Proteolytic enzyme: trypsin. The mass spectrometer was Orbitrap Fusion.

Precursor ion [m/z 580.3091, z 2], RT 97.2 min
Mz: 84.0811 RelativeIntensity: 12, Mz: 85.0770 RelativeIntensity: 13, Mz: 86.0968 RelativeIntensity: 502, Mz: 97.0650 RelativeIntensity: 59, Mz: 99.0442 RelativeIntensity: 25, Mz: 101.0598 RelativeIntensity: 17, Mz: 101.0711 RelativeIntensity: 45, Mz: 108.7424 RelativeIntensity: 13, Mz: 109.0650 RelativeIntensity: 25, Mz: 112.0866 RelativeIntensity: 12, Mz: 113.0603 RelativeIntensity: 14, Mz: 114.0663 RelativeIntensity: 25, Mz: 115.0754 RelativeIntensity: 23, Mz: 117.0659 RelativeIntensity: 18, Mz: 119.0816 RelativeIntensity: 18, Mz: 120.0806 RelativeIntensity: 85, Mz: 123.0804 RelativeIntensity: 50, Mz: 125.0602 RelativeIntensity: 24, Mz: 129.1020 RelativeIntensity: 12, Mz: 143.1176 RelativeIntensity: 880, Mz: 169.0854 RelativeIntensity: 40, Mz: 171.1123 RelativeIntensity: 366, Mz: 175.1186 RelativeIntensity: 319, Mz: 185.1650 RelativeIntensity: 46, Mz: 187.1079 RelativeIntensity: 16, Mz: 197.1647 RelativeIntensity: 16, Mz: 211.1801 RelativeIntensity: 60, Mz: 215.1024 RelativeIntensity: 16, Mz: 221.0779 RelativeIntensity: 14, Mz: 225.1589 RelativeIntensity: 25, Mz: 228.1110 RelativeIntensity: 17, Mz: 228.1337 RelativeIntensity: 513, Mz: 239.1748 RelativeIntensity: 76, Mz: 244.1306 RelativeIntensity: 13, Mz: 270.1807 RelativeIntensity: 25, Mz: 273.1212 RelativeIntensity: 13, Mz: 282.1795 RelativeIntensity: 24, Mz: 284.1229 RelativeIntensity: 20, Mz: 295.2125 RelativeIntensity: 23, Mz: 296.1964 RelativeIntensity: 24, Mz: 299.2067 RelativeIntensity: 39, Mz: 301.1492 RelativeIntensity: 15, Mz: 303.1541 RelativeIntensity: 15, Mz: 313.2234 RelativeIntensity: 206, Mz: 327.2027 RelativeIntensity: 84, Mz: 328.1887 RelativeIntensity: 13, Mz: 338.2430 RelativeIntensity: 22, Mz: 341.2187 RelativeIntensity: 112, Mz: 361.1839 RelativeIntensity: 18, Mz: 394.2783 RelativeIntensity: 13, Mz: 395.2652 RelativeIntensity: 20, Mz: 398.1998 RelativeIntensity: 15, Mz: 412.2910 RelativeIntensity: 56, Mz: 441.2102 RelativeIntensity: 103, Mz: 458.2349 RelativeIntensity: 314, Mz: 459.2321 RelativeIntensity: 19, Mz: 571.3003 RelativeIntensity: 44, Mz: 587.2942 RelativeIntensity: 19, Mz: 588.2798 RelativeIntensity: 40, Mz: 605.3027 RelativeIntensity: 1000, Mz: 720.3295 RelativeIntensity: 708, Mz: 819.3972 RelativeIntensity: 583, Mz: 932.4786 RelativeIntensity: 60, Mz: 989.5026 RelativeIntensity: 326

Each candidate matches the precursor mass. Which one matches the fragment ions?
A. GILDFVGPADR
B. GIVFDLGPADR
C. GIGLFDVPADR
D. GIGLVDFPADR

The answer is D, GIGLVDFPADR.

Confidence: confident
Explained peaks: 86.10 [imm. L/I], 112.09 [imm. R-17], 120.08 [imm. F], 143.12 [a2], 171.11 [b2], 175.12 [y1], 187.11 [int VD-28], 215.10 [int VD], 228.13 [b3], 270.18 [int GLV], 273.12 [y2-17], 284.12 [int PAD], 303.15 [y5^2+], 313.22 [a4], 328.19 [int LVD], 341.22 [b4], 361.18 [y3], 441.21 [y4-17], 458.23 [y4], 571.30 [precursor-18^2+], 587.29 [y5-18], 588.28 [y5-17], 605.30 [y5], 720.33 [y6], 819.40 [y7], 932.48 [y8], 989.50 [y9]